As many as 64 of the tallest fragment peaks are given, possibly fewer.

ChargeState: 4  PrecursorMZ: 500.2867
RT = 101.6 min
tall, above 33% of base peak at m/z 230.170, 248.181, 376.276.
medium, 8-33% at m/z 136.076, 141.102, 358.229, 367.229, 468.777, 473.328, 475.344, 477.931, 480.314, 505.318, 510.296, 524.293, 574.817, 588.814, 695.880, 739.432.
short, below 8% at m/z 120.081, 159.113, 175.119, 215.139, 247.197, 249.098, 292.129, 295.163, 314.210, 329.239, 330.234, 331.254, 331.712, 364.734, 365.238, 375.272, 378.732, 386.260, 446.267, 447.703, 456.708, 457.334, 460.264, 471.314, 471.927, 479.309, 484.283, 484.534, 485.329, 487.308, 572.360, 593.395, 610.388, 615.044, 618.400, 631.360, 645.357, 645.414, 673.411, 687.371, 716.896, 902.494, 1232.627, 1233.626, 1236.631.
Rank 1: (tmt)-QLREYQELM(ox)SVK(tmt) 0.90
Theoretical neutral mass: 1997.1021 Da; Precursor mass error: +7.8 ppm; Cleavages seen: 10 of 11; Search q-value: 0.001; Order not shown by the fragments: M9-S10
Labelled peaks: {"376.276": "y1", "230.170": "intact tag", "588.814": "b7 2+", "475.344": "y2", "524.293": "b6 2+", "136.076": "immonium Y", "739.432": "b4-NH3", "358.229": "b1", "460.264": "b5 2+", "645.357": "b8 2+", "484.283": "parent-CH4SO 4+", "378.732": "b4 2+", "645.414": "y4-CH4SO", "610.388": "b3-NH3", "484.534": "parent-CH4SO 4+ isotope", "902.494": "b5-NH3", "471.314": "b2", "330.234": "a1", "314.210": "b3 2+", "457.334": "y2-H2O"}

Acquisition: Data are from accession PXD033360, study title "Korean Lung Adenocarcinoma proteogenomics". Taxon: Homo sapiens. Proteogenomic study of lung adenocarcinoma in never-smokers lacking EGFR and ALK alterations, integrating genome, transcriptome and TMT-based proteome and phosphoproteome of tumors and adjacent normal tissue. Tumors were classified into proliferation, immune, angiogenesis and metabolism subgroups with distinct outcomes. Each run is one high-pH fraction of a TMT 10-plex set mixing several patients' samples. The protease used was trypsin. Tandem mass spectra were obtained on Q Exactive by means of HCD fragmentation.